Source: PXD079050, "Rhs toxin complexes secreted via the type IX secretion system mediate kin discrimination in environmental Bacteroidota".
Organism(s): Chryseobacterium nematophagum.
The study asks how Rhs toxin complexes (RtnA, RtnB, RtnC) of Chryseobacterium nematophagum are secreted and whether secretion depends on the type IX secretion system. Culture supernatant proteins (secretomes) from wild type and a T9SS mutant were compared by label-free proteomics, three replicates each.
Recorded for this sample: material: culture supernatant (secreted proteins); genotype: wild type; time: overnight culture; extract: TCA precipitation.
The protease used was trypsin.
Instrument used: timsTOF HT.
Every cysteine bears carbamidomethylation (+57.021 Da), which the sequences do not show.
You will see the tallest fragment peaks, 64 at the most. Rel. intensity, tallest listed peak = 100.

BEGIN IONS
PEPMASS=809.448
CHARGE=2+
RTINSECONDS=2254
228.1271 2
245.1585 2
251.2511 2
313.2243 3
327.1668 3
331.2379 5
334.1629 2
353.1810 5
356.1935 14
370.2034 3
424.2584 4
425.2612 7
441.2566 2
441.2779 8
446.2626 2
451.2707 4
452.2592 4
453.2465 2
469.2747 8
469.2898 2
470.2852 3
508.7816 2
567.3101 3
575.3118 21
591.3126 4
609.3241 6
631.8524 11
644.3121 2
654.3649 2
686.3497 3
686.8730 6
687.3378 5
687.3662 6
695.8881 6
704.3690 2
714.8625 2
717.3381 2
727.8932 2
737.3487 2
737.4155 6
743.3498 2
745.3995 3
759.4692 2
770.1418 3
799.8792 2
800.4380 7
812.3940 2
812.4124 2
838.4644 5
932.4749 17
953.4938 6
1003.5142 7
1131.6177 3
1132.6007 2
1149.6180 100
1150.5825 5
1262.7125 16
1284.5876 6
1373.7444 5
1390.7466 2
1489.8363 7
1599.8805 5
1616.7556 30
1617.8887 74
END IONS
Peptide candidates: {"GAVQLPVDTKYDLAK": "confident"}
Mods: none; Explained intensity: 68%; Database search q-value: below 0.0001; Taxon: Chryseobacterium nematophagum; Order not fixed by the main ion series: G1-A2, P6-V7, L13-K15
Annotated peaks: 331.2379 y(3), 446.2626 y(4), 609.3241 y(5), 737.4155 y(6), 838.4644 y(7), 953.4938 y(8), 1149.6180 y(10), 575.3118 y(10)^2, 1262.7125 y(11), 631.8524 y(11)^2, 1390.7466 y(12), 695.8881 y(12)^2, 1489.8363 y(13), 356.1935 b(4), 469.2747 b(5), 313.2243 y(3)-H2O, 591.3126 y(5)-H2O, 1131.6177 y(10)-H2O, 1132.6007 y(10)-NH3, 1373.7444 y(12)-NH3, 686.8730 y(12)-H2O^2, 687.3662 y(12)-NH3^2, 451.2707 b(5)-H2O, 452.2592 b(5)-NH3, 727.8932 b(14)-NH3^2, 800.4380 parent-H2O^2, 1617.8887 parent